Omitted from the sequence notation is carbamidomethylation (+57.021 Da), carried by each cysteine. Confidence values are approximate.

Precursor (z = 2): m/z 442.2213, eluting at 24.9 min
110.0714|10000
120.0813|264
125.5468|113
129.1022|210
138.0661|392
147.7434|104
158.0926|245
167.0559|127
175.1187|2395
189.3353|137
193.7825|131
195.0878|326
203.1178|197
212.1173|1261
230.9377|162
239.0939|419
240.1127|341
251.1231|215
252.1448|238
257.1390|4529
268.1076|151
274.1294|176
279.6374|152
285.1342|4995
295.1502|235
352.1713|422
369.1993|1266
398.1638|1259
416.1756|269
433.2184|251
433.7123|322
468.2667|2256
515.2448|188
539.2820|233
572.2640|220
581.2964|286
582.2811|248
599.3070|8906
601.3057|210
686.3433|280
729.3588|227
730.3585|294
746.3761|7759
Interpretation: HFMVGHR (confidence 99%)
Chemical formula: C39H58N14O8S
Error: -0.3 ppm
Protein match: Histo-blood group ABO system transferase (ABO, P16442)
Protein positions: 140-146
Taxon: Homo sapiens
Annotation:
imm H	110.0714
imm F	120.0813
y1-NH3	158.0926
y1	175.1187
int. GH	195.0878
a2	257.1390
b2	285.1342
y2-NH3	295.1502
y3-NH3	352.1713
y3	369.1993
b3-H2O	398.1638
b3	416.1756
precursor-H2O 2+	433.2184
precursor-NH3 2+	433.7123
y4	468.2667
b4	515.2448
b5	572.2640
y5-NH3	582.2811
y5	599.3070
y6	746.3761

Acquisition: The sample was prepared from Homo sapiens. The proteins underwent trypsin digestion. The fragmentation method was HCD.